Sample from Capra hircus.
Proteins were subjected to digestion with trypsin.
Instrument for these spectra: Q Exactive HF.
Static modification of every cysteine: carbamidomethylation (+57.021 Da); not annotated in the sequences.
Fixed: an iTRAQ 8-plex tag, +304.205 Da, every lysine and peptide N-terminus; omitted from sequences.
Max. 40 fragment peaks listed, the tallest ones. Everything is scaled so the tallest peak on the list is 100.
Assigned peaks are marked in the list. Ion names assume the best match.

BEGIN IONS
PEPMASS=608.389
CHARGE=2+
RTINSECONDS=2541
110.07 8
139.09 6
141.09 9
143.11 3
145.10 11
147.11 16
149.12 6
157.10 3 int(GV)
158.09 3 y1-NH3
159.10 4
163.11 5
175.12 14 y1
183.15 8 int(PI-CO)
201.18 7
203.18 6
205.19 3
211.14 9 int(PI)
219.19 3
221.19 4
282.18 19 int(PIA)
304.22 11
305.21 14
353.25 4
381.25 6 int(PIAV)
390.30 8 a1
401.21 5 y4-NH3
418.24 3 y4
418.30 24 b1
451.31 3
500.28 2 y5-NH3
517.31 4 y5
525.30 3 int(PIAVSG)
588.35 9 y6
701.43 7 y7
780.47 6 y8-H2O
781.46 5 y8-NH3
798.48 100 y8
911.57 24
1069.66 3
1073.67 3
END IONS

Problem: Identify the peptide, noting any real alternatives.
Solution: IPIAVSGVR (prob. 99%)

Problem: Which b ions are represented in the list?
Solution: b1.